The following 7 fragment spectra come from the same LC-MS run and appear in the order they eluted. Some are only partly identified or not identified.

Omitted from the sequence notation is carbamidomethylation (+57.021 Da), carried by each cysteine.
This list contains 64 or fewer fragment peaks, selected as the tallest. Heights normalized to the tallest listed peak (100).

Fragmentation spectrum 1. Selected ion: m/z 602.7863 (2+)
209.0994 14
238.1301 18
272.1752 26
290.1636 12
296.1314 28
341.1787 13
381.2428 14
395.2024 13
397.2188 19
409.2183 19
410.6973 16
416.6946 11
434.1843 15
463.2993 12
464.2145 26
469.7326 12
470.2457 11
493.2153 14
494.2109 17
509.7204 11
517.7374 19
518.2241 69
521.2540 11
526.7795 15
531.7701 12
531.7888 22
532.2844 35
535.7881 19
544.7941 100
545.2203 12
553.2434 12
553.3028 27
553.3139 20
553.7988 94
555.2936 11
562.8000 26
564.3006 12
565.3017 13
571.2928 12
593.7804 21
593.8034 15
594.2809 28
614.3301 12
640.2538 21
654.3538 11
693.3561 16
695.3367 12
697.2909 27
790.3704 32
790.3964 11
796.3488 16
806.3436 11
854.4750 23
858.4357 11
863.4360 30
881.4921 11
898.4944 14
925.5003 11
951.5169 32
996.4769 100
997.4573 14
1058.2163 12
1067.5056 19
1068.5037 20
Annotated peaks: [(640.2538, "y5"), (697.2909, "y6 +G"), (796.3488, "y7 +V"), (996.4769, "y9 +SL"), (1067.5056, "y10 +A"), (209.0994, "b2 +HA"), (296.1314, "b3 +S"), (409.2183, "b4 +L"), (565.3017, "b6 +VG"), (693.3561, "b7 +Q"), (494.2109, "y4-H2O"), (898.4944, "y9-H3PO4"), (863.4360, "b9-H3PO4"), (553.7988, "parent-H3PO4++"), (593.7804, "parent-H2O++"), (594.2809, "parent-NH3++"), (1068.5037, "y10 isotope")]
Proposed sequence: HASLVGQTS[Phospho]PK
Est. probability: 0.80
Alternatives: HASLVGQT[Phospho]SPK, probability 0.20

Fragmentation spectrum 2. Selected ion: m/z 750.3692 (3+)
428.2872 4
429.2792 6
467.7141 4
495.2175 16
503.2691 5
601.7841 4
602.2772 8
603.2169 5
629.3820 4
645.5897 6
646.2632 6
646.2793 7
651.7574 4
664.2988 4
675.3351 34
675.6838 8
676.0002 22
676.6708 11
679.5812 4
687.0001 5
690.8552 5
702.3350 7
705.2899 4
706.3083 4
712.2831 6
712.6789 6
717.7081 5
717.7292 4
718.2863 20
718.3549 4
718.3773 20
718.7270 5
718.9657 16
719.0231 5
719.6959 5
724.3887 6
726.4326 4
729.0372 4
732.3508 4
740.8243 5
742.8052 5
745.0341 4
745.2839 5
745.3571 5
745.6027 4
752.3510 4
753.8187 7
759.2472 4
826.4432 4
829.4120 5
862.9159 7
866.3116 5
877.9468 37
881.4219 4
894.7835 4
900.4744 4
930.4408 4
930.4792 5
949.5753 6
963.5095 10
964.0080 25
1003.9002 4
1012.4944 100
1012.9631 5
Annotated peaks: [(428.2872, "y4"), (949.5753, "y9"), (829.4120, "y15++"), (877.9468, "y16++ +P"), (1012.4944, "y19++ +PGD"), (675.3351, "y19+++"), (495.2175, "b5"), (706.3083, "b7 +PN"), (963.5095, "y19-H3PO4++"), (601.7841, "b12-H3PO4++"), (717.7081, "parent-H3PO4+++")]
Proposed sequence: PQPGDPNSRPSS[Phospho]PKPAQPALK
Est. probability: 0.60
Alternatives: PQPGDPNSRPS[Phospho]SPKPAQPALK, probability 0.10; PQPGDPNS[Phospho]RPSSPKPAQPALK, probability 0.10; another sequence or form, probability 0.20

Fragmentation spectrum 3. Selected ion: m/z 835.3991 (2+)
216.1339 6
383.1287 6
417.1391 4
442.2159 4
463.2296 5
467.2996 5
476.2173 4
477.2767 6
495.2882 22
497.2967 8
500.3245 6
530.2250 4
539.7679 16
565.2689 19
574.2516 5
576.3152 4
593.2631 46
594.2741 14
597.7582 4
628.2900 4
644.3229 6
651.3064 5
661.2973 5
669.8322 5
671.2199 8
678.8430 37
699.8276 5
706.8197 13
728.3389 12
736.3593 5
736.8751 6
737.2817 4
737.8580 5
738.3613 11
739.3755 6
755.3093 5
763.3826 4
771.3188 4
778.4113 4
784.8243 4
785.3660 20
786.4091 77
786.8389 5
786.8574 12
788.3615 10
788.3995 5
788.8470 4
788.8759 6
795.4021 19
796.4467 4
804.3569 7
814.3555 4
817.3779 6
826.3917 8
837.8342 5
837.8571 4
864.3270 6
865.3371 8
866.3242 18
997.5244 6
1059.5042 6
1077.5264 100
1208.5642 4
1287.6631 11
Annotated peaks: [(738.3613, "y6"), (795.4021, "y7 +G"), (1077.5264, "y10 +PGQ"), (1287.6631, "y12 +PI"), (644.3229, "y12++"), (216.1339, "b2 +SK"), (383.1287, "b3 +S[Phospho]"), (593.2631, "b5 +PI"), (1208.5642, "b11"), (1059.5042, "y10-H2O"), (678.8430, "y13-H3PO4++"), (495.2882, "b5-H3PO4"), (997.5244, "b10-H3PO4"), (565.2689, "a5"), (786.4091, "parent-H3PO4++"), (826.3917, "parent-H2O++")]
Proposed sequence: SKS[Phospho]PIPGQGYLGTER
Est. probability: 0.65
Alternatives: another sequence or form, probability 0.35

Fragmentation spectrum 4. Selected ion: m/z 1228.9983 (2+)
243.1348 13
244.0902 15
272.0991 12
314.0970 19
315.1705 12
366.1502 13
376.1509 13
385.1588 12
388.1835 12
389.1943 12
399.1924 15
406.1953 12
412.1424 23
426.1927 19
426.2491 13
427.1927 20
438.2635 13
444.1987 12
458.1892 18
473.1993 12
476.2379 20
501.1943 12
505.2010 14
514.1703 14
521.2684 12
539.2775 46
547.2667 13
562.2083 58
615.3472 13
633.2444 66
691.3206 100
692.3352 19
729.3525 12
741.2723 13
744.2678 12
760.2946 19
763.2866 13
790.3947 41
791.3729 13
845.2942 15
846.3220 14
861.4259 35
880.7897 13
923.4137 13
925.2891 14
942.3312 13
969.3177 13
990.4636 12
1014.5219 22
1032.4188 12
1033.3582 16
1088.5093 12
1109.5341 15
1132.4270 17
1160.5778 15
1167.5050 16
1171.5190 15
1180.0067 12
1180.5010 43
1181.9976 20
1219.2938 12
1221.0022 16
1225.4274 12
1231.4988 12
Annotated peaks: [(476.2379, "y4"), (547.2667, "y5 +A"), (691.3206, "y7 +GS"), (790.3947, "y8 +V"), (861.4259, "y9 +A"), (990.4636, "y10 +E"), (1160.5778, "y12 +GI"), (923.4137, "y19++"), (925.2891, "b8"), (514.1703, "b5-H3PO4"), (942.3312, "b9-H3PO4"), (1180.0067, "parent-H3PO4++")]
Proposed sequence: AEDS[Phospho]EPESDGEAGIEAVGSAAEEK
Est. probability: 0.80
Alternatives: AEDSEPES[Phospho]DGEAGIEAVGSAAEEK, probability 0.05

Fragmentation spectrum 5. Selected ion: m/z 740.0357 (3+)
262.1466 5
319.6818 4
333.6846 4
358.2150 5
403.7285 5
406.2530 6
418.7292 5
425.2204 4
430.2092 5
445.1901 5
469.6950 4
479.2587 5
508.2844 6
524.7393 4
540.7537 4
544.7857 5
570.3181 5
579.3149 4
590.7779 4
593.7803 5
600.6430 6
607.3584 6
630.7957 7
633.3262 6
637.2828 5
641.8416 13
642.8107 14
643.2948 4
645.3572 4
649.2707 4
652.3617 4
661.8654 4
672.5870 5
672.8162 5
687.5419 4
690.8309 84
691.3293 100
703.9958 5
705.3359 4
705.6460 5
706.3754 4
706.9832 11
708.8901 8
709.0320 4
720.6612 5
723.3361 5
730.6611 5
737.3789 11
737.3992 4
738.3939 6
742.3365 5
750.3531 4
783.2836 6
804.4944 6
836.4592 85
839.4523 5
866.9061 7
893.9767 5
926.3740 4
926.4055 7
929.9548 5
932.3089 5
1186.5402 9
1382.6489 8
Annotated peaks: [(262.1466, "y2 +SR"), (425.2204, "y3 +Y"), (445.1901, "y7++"), (1186.5402, "y10 +PLS"), (593.7803, "y10++"), (690.8309, "y12++ +PP"), (929.9548, "y17++"), (358.2150, "b3 +TQK"), (333.6846, "b6++ +PNP"), (737.3992, "b7 +A"), (836.4592, "b8 +V"), (418.7292, "b8++"), (544.7857, "y10-H3PO4++"), (641.8416, "y12-H3PO4++"), (479.2587, "internal PNPAV"), (579.3149, "internal PPPLSS"), (691.3293, "y12++ isotope")]
Proposed sequence: TQKPNPAVPPPLSSS[Phospho]PLYSR via the M+2 peak
Est. probability: 0.55
Alternatives: TQKPNPAVPPPLSS[Phospho]SPLYSR via the M+2 peak, probability 0.15; TQKPNPAVPPPLS[Phospho]SSPLYSR via the M+2 peak, probability 0.05; another sequence or form, probability 0.25

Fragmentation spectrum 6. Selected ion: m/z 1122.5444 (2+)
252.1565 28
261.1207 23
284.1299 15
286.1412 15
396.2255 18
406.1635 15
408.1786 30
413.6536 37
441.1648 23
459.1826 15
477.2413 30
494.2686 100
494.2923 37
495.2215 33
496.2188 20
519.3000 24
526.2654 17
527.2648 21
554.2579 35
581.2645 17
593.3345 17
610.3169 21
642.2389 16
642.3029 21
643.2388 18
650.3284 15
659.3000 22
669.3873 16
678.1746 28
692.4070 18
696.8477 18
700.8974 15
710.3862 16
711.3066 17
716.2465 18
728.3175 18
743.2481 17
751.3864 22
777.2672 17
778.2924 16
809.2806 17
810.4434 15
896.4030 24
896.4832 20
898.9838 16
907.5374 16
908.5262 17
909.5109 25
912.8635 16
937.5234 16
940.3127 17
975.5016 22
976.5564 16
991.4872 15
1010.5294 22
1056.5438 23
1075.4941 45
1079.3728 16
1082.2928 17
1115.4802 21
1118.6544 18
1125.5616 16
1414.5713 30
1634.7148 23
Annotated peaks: [(284.1299, "y2 +QH"), (494.2686, "y4 +PL"), (593.3345, "y5 +V"), (692.4070, "y6 +V"), (700.8974, "y13++"), (477.2413, "y4-NH3"), (459.1826, "b6-H3PO4"), (659.3000, "b8-H3PO4"), (1634.7148, "b17-NH3")]
Proposed sequence: S[Phospho]SSGTGLSSPPLATQTVVPLQH
Est. probability: 0.35
Alternatives: SSSGTGLSS[Phospho]PPLATQTVVPLQH, probability 0.25; SSSGTGLS[Phospho]SPPLATQTVVPLQH, probability 0.10; SSSGTGLSSPPLAT[Phospho]QTVVPLQH, probability 0.05; another sequence or form, probability 0.25

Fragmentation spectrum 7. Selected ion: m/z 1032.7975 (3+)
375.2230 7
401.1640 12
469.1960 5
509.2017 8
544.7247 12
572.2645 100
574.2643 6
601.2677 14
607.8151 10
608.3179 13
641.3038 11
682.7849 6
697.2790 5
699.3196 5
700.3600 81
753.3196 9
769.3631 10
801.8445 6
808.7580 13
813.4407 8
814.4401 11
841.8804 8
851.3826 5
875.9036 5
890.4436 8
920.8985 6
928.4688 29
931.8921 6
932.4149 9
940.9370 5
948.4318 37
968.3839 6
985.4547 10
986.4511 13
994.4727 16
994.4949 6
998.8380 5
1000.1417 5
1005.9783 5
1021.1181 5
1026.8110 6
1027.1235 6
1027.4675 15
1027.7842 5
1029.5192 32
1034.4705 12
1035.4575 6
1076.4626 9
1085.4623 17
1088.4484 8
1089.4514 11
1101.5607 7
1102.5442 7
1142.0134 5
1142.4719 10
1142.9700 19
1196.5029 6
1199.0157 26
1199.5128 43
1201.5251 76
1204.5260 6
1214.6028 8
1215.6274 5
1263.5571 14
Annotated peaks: [(572.2645, "y6"), (700.3600, "y7 +K"), (813.4407, "y8 +L"), (928.4688, "y9 +D"), (1029.5192, "y10 +T"), (948.4318, "y18++"), (641.3038, "b5"), (509.2017, "b8++ +DNM[Oxidation]"), (1088.4484, "b9 +A"), (544.7247, "b9++"), (1201.5251, "b10 +L"), (601.2677, "b10++"), (1142.4719, "b20++"), (1199.0157, "b21++ +L"), (841.8804, "b15-H3PO4++"), (985.4547, "b18-H3PO4++"), (1000.1417, "parent-H3PO4+++"), (1027.1235, "parent-NH3+++"), (1089.4514, "b9 isotope"), (1142.9700, "b20++ isotope"), (1199.5128, "b21++ isotope")]
Proposed sequence: HNLFEDNM[Oxidation]ALPSES[Phospho]VSSLTDLKPPTGSN
Est. probability: 0.40
Alternatives: HNLFEDNM[Oxidation]ALPSESVS[Phospho]SLTDLKPPTGSN, probability 0.20; HNLFEDNM[Oxidation]ALPSESVSS[Phospho]LTDLKPPTGSN, probability 0.15; HNLFEDNM[Oxidation]ALPS[Phospho]ESVSSLTDLKPPTGSN, probability 0.10

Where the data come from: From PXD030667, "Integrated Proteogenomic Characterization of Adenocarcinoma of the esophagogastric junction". Sampled organism(s): Homo sapiens. Protein digestion was performed with trypsin. Recorded on autoflex.